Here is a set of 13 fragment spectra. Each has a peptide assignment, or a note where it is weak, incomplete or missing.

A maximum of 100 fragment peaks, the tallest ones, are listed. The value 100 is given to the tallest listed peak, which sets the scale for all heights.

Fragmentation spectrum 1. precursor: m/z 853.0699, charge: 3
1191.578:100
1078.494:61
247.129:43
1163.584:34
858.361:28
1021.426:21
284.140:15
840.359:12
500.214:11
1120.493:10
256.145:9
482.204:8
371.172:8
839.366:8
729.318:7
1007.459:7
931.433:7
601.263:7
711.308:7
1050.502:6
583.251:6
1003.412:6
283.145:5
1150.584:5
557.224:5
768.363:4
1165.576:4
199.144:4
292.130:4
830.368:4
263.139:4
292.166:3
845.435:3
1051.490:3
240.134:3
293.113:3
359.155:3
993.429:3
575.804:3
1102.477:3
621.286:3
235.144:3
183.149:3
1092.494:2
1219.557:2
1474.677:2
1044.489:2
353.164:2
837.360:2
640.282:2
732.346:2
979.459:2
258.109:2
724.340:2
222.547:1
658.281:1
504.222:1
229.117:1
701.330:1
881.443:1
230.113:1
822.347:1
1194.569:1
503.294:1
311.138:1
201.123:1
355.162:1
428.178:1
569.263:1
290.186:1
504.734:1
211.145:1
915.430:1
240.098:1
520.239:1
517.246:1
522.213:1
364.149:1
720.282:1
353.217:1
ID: FYQERDPAAIPWSETGAEYVVE
Confidence: 90%
Alternatives: n/a
Modifications: none
Molecular formula: C117H165N27O38
Theoretical neutral mass: 2556.1809 Da
Bonds covered: 7 of 21
Neutral mass: 2556.188 Da
Peptide ends: one end was not made by the enzyme
Fragment matches:
y2 247.129
b2 311.138
b5 724.340
b6 839.366
b8 1007.459
b9 1078.494
b10 1191.578
y2-H2O 229.117
y19-NH3 2+ 1051.490
b6-NH3 822.347
a2 283.145
a8 979.459
a9 1050.502
a10 1163.584
int. IP-CO 183.149
int. VV 199.144
int. IP 211.145
int. TGA 230.113
int. YV-CO 235.144
int. QE-H2O 240.098
int. PAA 240.134
int. PW-CO 256.145
int. QE 258.109
int. YV 263.139
int. PW 284.140
int. YQ 292.130
int. EY 293.113
int. PAAI 353.217
int. DPAA 355.162
int. ETGA 359.155
int. AEY 364.149
int. PWS 371.172
int. PWSE 500.214
int. PWSET 601.263
int. PWSETG 658.281

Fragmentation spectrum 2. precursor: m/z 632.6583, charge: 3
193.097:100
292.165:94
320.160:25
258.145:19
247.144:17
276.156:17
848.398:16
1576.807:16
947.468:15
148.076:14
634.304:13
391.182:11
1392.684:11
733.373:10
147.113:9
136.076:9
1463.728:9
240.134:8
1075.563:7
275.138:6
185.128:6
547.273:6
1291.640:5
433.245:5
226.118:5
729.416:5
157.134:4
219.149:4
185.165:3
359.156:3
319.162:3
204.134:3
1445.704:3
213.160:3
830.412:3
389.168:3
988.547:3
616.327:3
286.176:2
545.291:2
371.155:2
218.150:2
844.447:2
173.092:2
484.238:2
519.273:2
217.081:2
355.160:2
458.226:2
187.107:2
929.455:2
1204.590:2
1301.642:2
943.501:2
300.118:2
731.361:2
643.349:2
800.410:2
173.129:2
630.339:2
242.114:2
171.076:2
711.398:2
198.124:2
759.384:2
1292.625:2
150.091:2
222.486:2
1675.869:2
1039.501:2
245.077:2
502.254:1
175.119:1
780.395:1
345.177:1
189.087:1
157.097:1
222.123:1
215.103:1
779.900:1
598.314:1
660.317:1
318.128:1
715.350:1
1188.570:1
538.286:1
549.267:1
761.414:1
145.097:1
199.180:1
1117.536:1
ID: [+57.0215]-YVIATSEKVDVSGVDEK
Confidence: 85%
Alternatives: n/a
Modifications: carbamidomethylation on the N-terminus
Molecular formula: C82H134N20O31
Theoretical neutral mass: 1894.9524 Da
Bonds covered: 14 of 16
Protein match: 60S ribosomal protein L6 (BJF96_g4829, A0A2J8C4L0)
Neutral mass: 1894.953 Da
Fragment matches:
y1 147.113
y2 276.156
y3 391.182
y5 547.273
y6 634.304
y7 733.373
y8 848.398
y9 947.468
y10 1075.563
y10 2+ 538.286
y12 1291.640
y13 1392.684
y14 1463.728
y15 1576.807
y16 1675.869
b2 320.160
b3 433.245
y2-H2O 258.145
y9-H2O 929.455
y14-H2O 1445.704
y15-H2O 2+ 779.900
y15-NH3 2+ 780.395
a1 193.097
a2 292.165
int. AT-CO 145.097
int. GV 157.097
int. IA-CO 157.134
int. TS-H2O 171.076
int. AT 173.092
int. IA 185.128
int. VI-CO 185.165
int. VS 187.107
int. TS 189.087
int. VI 213.160
int. VD 215.103
int. SE 217.081
int. DE 245.077
int. IAT 286.176
int. TSE-H2O 300.118
int. TSE 318.128
int. SEK 345.177
int. DVSG 359.156
int. ATSE 389.168
imm Y 136.076

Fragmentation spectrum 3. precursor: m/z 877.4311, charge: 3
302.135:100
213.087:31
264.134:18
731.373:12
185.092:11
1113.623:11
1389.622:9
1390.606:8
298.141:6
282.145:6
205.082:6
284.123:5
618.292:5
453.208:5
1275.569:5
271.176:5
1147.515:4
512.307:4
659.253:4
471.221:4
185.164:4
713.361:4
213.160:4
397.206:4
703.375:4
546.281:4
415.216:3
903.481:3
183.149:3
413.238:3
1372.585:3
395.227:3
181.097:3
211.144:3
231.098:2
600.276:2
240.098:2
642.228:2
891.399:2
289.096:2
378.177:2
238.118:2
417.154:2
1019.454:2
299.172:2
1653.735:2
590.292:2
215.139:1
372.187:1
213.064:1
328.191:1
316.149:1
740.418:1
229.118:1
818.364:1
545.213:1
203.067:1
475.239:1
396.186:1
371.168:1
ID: AGGLGDFIC[+57.0215]QQQNPTTIVIDSLPDA
Confidence: 99%
Alternatives: n/a
Modifications: carbamidomethylation on C9
Molecular formula: C113H180N30O40S
Theoretical neutral mass: 2629.2694 Da
Bonds covered: 12 of 24
Protein match: Effector protein PevD1 (PevD1, G0Y276)
Neutral mass: 2629.271 Da
Peptide ends: one end was not made by the enzyme
Fragment matches:
y2 205.082
y3 302.135
y4 415.216
b4 299.172
b6 471.221
b7 618.292
b8 731.373
b9 891.399
b10 1019.454
b11 1147.515
b12 1275.569
b13 1389.622
y3-H2O 284.123
y4-H2O 397.206
b6-H2O 453.208
b7-H2O 600.276
b8-H2O 713.361
b13-NH3 1372.585
a4 271.176
a7 590.292
a8 703.375
int. LP-CO 183.149
int. PD-CO 185.092
int. IV-CO 185.164
int. DS 203.067
int. LP 211.144
int. PD 213.087
int. IV 213.160
int. TI 215.139
int. ID 229.118
int. C[+57.0215]Q 289.096
int. IDS-H2O 298.141
int. IDS 316.149
int. QQN 371.168
int. PTTI 413.238
int. C[+57.0215]QQ 417.154
int. PTTIV 512.307
int. C[+57.0215]QQQ 545.213

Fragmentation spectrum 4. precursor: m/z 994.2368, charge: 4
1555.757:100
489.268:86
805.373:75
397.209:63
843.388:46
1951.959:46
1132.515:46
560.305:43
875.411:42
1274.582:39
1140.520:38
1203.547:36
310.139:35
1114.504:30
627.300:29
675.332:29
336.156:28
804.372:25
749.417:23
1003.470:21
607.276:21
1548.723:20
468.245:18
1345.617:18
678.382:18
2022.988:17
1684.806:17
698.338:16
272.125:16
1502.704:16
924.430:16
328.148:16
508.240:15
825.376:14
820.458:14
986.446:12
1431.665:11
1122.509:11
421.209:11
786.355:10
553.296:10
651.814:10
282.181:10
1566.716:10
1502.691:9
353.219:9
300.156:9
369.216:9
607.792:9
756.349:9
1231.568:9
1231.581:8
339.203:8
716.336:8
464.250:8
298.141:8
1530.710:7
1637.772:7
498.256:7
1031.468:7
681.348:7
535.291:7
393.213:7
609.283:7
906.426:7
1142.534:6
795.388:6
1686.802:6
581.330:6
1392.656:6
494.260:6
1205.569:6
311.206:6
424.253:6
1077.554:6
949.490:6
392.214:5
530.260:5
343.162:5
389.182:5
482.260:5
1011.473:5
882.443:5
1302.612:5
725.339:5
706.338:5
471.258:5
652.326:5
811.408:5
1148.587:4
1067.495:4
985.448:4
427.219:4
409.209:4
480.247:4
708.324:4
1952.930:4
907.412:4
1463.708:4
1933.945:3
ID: AYTPPPESPAEPETVAEAIAPAVEPLAAAEQAEDAPSSAK isolated at M+1
Confidence: 99%
Alternatives: n/a
Modifications: none
Molecular formula: C174H270N42O64
Theoretical neutral mass: 3971.9164 Da
Bonds covered: 23 of 39
Protein match: Kelch domain-containing protein (BJF96_g7281, A0A2J8BXE7)
Neutral mass: 3972.918 Da (M+1 peak)
Fragment matches:
y4 392.214
y5 489.268
y6 560.305
y7 675.332
y8 804.372
y9 875.411
y10 1003.470
y11 1132.515
y12 1203.547
y13 1274.582
y14 1345.617
y16 1555.757
y17 1684.806
y20 1951.959
y21 2022.988
b3 336.156
b5 530.260
b7 756.349
b8 843.388
b10 1011.473
b11 1140.520
b15 1566.716
b16 1637.772
y5-H2O 471.258
y8-H2O 786.355
y10-H2O 985.448
y10-NH3 986.446
y11-H2O 1114.504
y20-H2O 1933.945
b8-H2O 825.376
b11-H2O 1122.509
b15-H2O 1548.723
int. AEA 272.125
int. IAP 282.181
int. PAE 298.141
int. VAE 300.156
int. PET-H2O 310.139
int. PET 328.148
int. APAV 339.203
int. AAAE 343.162
int. AIAP 353.219
int. TPPP 393.213
int. PAVE 397.209
int. PPPE 421.209
int. PLAAA 424.253
int. PETV 427.219
int. PAVEP 494.260
int. PETVA 498.256
int. PPPES 508.240
int. PLAAAE 553.296
int. PETVAE 627.300
y8 isotope 805.373

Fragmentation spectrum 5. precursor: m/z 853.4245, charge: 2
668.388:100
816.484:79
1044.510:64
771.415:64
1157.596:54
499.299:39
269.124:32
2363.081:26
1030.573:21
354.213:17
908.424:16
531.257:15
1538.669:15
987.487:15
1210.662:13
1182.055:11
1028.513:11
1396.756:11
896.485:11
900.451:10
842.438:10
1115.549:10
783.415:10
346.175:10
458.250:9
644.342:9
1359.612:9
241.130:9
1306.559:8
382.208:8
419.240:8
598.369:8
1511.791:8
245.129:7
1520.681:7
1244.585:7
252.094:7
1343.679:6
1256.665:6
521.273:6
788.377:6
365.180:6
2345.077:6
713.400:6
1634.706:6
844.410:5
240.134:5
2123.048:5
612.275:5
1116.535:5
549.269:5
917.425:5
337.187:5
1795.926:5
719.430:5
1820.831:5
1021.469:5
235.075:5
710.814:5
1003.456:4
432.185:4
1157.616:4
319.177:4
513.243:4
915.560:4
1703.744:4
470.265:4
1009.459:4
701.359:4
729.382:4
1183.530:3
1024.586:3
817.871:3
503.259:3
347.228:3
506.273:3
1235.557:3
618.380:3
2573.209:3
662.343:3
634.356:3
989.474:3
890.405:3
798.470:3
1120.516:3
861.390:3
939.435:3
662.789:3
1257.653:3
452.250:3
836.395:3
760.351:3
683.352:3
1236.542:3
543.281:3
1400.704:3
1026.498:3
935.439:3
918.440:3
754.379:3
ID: TGFGSVLGSEPPASPFR
Confidence: 90%
Alternatives: n/a
Modifications: none
Molecular formula: C77H116N20O24
Theoretical neutral mass: 1704.8471 Da
Bonds covered: 10 of 16
Neutral mass: 1704.834 Da
Fragment matches:
y3 419.240
y4 506.273
y7 771.415
y8 900.451
y9 987.487
y10 1044.510
y11 1157.596
y12 1256.665
y13 1343.679
y14 1400.704
b6 549.269
b7 662.343
b10 935.439
y7-NH3 754.379
y10-H2O 1026.498
b5-H2O 432.185
b6-H2O 531.257
b7-H2O 644.342
b8-H2O 701.359
b10-H2O 917.425
a6 521.273
a7 634.356
p-H2O 2+ 844.410

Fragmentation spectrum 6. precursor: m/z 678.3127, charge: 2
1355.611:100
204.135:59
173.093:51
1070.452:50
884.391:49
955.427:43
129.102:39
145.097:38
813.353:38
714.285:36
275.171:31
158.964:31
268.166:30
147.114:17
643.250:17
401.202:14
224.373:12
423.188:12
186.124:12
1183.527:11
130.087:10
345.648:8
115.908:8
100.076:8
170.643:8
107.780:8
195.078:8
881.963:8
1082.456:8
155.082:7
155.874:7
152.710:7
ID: ATLDAAVAGC[+57.0215]EAGK, carrying a sodium ion in place of a proton (+21.982 Da) at an undetermined site
Confidence: 90%
Alternatives: n/a
Neutral mass: 1354.611 Da
Fragment matches:
y1 147.114
y2 204.135
y3 275.171
y6 643.250
y7 714.285
y8 813.353
y9 884.391
y10 955.427
y11 1070.452
y12 1183.527
b2 173.093
b4 401.202
y1-H2O 129.102
y1-NH3 130.087
y2-H2O 186.124
b2-H2O 155.082
b3-H2O 268.166
a2 145.097

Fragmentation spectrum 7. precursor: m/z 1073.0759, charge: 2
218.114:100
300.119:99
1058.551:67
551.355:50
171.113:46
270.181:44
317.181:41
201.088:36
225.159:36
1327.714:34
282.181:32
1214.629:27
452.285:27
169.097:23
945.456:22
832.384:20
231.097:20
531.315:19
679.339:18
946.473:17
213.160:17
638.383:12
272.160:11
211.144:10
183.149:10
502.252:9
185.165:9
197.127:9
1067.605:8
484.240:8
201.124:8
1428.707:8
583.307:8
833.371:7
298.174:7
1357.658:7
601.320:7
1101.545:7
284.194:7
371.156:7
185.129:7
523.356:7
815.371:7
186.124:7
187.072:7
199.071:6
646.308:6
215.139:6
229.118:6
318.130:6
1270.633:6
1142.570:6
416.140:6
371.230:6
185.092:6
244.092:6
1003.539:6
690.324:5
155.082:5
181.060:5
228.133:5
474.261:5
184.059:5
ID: GLVPALSYNGEIITESAIVAQ
Confidence: 90%
Alternatives: n/a
Modifications: none
Molecular formula: C96H157N23O32
Theoretical neutral mass: 2144.1365 Da
Bonds covered: 9 of 20
Neutral mass: 2144.137 Da
Peptide ends: one end was not made by the enzyme
Fragment matches:
y2 218.114
y3 317.181
b2 171.113
b3 270.181
b6 551.355
b7 638.383
b11 1101.545
b12 1214.629
b13 1327.714
y2-NH3 201.088
a6 523.356
int. ALS 272.160
int. PAL 282.181
int. AIV 284.194
int. TES-H2O 300.119
int. TES 318.130
int. SAIV 371.230

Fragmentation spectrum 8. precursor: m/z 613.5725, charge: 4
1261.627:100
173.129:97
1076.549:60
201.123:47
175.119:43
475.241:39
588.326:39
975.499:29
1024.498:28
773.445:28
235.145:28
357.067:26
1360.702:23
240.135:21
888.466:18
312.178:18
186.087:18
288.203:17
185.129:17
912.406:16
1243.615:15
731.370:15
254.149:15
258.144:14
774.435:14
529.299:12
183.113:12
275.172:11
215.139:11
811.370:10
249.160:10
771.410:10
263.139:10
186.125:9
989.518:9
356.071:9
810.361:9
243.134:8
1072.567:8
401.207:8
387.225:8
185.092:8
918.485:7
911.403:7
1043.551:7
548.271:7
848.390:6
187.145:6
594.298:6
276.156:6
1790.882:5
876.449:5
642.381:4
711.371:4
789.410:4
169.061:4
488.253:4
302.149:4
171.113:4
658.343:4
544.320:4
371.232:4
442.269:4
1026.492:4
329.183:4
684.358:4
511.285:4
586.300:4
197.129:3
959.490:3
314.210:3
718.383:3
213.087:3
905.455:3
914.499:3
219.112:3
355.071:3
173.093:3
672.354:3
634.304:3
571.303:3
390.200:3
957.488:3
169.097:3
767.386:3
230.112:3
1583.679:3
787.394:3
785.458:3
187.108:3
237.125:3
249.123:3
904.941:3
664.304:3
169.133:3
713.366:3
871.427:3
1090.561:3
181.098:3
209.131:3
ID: LSAEKLEFATVGQTSDGKIYHR isolated at M+1
Confidence: 99%
Alternatives: n/a
Modifications: none
Molecular formula: C108H172N30O35
Theoretical neutral mass: 2449.2601 Da
Bonds covered: 16 of 21
Protein match: Proteasome subunit alpha type (BJF96_g8002, A0A2J8FMZ3)
Neutral mass: 2450.261 Da (M+1 peak)
Fragment matches:
y1 175.119
y2 312.178
y3 475.241
y4 588.326
y6 773.445
y6 2+ 387.225
y7 888.466
y8 975.499
y8 2+ 488.253
y9 1076.549
y11 1261.627
y12 1360.702
y13 2+ 731.370
y16 2+ 904.941
b2 201.123
b4 401.207
b5 529.299
b6 642.381
b8 918.485
b9 989.518
b10 1090.561
y4-NH3 571.303
y8-H2O 957.488
y10-NH3 2+ 594.298
y11-H2O 1243.615
y16-H2O 1790.882
b2-H2O 183.113
b3-H2O 254.149
b5-H2O 511.285
b10-H2O 1072.567
a2 173.129
int. AT 173.093
int. GQ 186.087
int. GK 186.125
int. LE-CO 215.139
int. FA 219.112
int. QT 230.112
int. EK-H2O 240.135
int. LE 243.134
int. EK 258.144
int. AEK 329.183
int. LEF 390.200
int. AEKL 442.269

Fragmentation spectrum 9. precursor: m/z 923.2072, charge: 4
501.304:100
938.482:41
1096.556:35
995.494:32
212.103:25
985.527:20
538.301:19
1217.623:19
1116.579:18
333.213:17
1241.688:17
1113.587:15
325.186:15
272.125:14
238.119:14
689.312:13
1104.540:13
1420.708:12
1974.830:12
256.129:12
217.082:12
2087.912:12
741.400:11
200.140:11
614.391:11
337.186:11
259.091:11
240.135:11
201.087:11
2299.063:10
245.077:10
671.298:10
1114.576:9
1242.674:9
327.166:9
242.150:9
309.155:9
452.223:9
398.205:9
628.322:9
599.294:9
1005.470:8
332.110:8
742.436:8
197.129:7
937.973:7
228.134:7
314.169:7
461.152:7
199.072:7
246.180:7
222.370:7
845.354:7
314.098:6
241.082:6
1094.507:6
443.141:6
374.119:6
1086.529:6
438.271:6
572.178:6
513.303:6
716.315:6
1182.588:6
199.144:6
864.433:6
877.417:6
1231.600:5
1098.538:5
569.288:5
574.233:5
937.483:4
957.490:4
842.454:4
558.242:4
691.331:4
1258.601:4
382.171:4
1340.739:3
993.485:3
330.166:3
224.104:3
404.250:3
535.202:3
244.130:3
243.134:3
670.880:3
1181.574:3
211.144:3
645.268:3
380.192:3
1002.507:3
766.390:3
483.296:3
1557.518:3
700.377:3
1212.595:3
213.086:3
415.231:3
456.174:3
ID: AAESDEELAAKLESELQFEEEVKQNEQLPASVK isolated at M+1
Confidence: 75%
Alternatives: AAESDEELAAKLESELQ[+0.9840]FEEEVKQNEQLPASVK 15%
Protein match: Mitochondrial acidic protein MAM33 (BJF96_g5772, A0A2J8C1J4)
Neutral mass: 3688.800 Da (M+1 peak)
Fragment matches (best match):
y2 246.180
y3 333.213
y4 404.250
y5 501.304
y6 614.391
y7 742.436
y9 985.527
y10 1113.587
y11 1241.688
y12 1340.739
y12 2+ 670.880
y15 2+ 864.433
y16 2+ 937.973
b3 272.125
b8 845.354
b32 3+ 1181.574
y5-H2O 483.296
y5-H2O 2+ 242.150
y10-NH3 1096.556
y17-NH3 2+ 993.485
b5-H2O 456.174
a3 244.130
int. PAS-H2O 238.119
int. PAS 256.129
int. ESD-H2O 314.098
int. ELA 314.169
int. LES 330.166
int. ESD 332.110
int. DEE 374.119
int. ESDE 461.152
int. FEEE 535.202
y16 2+ isotope 938.482

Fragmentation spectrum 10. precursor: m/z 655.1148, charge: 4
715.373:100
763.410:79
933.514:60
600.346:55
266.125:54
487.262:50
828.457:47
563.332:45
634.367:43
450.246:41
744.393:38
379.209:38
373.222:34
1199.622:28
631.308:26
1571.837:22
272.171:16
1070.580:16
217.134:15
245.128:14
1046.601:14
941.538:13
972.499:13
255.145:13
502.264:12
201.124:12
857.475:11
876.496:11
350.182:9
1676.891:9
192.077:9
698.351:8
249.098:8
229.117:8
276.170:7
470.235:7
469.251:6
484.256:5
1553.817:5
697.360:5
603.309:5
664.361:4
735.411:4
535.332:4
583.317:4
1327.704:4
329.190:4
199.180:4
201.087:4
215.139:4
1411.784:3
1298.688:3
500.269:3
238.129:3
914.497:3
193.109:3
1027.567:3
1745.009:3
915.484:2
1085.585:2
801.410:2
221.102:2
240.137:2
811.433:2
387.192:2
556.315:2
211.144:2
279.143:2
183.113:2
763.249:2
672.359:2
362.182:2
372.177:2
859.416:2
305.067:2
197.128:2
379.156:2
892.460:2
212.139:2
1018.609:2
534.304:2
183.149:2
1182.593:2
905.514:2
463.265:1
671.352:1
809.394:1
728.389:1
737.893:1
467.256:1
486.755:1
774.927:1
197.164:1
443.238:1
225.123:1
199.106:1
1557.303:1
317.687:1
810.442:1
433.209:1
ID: [+57.0215]-AHIALAELGLPFKEEIIDLNTPR
Confidence: 70%
Alternatives: n/a
Neutral mass: 2616.430 Da
Fragment matches:
y2 272.171
y3 373.222
y4 487.262
y5 600.346
y6 715.373
y7 828.457
y8 941.538
y9 1070.580
y10 1199.622
y11 1327.704
y11 2+ 664.361
y11 3+ 443.238
y12 2+ 737.893
y13 1571.837
b2 266.125
b3 379.209
b4 450.246
b5 563.332
b6 634.367
b6 2+ 317.687
b7 763.410
b8 876.496
b9 933.514
b9 2+ 467.256
b10 1046.601
b15 1676.891
y2-NH3 255.145
y4-H2O 469.251
y4-NH3 470.235
y5-NH3 583.317
y6-H2O 697.360
y6-NH3 698.351
y7-H2O 810.442
y7-NH3 811.433
y10-NH3 1182.593
y13-H2O 1553.817
a2 238.129
a5 535.332
a7 735.411
a9 905.514
a10 1018.609
int. LP-CO 183.149
int. TP 199.106
int. AE 201.087
int. ID-CO 201.124
int. LP 211.144
int. PF-CO 217.134
int. ID 229.117
int. PF 245.128
int. FK 276.170
int. EEI 372.177
int. KEEI 500.269
int. PFKE 502.264
int. PFKEE 631.308
int. PFKEEI 744.393

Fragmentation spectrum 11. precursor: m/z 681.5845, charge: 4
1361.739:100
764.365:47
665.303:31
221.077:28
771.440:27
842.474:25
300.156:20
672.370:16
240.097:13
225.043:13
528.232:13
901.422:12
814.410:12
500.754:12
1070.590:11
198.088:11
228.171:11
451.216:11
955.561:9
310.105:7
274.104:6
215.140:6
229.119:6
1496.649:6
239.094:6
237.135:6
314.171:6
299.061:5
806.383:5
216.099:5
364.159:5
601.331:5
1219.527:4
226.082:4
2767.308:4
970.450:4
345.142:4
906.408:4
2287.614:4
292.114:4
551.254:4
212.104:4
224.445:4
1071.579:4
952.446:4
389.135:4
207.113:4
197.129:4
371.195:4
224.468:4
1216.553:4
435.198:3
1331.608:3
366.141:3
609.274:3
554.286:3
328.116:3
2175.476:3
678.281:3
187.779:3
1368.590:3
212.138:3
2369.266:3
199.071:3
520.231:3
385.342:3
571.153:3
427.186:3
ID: VKPEHANEKYPVDTDVHVNW[+31.9898]TGR
Confidence: 35%
Alternatives: n/a
Neutral mass: 2722.309 Da
Fragment matches:
y4 551.254
y5 665.303
y6 764.365
y7 901.422
y7 2+ 451.216
y8 2+ 500.754
y10 1216.553
y11 1331.608
b2 228.171
int. PEH 364.159
int. PEHA 435.198
int. PVDTD 528.232
int. PEHANE 678.281

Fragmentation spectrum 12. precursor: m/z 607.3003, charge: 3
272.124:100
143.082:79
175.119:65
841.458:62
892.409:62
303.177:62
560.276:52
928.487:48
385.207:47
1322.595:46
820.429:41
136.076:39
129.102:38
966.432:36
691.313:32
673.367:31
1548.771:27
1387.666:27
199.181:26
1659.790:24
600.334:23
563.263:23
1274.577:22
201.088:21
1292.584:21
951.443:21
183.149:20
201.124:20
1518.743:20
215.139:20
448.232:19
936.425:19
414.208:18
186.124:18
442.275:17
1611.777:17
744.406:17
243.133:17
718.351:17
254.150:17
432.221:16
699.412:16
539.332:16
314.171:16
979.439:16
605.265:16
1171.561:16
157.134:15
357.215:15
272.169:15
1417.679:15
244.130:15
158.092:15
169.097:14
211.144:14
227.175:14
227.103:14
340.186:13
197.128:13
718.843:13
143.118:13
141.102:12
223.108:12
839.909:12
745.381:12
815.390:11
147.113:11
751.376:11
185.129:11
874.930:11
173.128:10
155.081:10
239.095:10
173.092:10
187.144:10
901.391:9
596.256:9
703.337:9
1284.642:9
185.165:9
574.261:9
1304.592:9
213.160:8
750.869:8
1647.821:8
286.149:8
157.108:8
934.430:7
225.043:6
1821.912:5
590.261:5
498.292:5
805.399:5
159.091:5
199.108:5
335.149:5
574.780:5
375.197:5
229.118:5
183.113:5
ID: AAELILGADSPALQEQR and a calcium ion in place of two protons (+37.947 Da), position not fixed by the fragments
Confidence: 90%
Alternatives: n/a
Neutral mass: 1818.879 Da
Fragment matches:
y1 175.119
y2 303.177
y3 432.221
y4 560.276
y5 673.367
y6 744.406
y7 841.458
y8 928.487
y11 2+ 605.265
y12 1322.595
y13 2+ 718.351
y14 1548.771
y16 2+ 874.930
b2 143.082
b3 272.124
b4 385.207
b5 498.292
b9 892.409
b10 979.439
y1-H2O 157.108
y1-NH3 158.092
y2-NH3 286.149
y3-H2O 414.208
y11-H2O 2+ 596.256
y12-H2O 1304.592
y13-H2O 1417.679
y15-H2O 1659.790
a3 244.130
a4 357.215
a10 951.443
int. PA-CO 141.102
int. AL-CO 157.134
int. PA 169.097
int. AE-CO 173.092
int. AL 185.129
int. LI-CO 199.181
int. AE 201.088
int. EL-CO 215.139
int. LI 227.175
int. EL 243.133
int. AEL 314.171

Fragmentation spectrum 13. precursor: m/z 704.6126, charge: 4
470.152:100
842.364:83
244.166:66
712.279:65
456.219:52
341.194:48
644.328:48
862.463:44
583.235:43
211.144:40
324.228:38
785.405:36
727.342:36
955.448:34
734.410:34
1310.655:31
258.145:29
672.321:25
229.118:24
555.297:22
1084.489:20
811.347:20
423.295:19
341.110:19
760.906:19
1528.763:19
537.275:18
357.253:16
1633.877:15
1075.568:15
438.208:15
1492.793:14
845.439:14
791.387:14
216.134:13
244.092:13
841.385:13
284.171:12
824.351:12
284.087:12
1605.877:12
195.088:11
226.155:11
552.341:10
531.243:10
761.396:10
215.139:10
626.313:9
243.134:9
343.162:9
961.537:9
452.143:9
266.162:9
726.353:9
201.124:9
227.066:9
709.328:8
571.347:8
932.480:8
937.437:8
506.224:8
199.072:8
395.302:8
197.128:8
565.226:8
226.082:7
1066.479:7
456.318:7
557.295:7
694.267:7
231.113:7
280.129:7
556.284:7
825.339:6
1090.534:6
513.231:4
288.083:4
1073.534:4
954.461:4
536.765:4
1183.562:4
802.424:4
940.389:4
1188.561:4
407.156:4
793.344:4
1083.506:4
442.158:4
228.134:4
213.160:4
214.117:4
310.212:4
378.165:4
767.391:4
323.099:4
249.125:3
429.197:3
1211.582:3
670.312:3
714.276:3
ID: none found
Neutral mass: 2814.421 Da

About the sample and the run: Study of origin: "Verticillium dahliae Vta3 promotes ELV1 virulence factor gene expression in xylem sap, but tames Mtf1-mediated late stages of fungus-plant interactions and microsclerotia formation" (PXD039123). The sample under study is from Verticillium dahliae JR2. The sample was digested using trypsin. The measurements were made on Q Exactive HF. Fragments with a clear isotope pattern were recalculated as singly charged ions.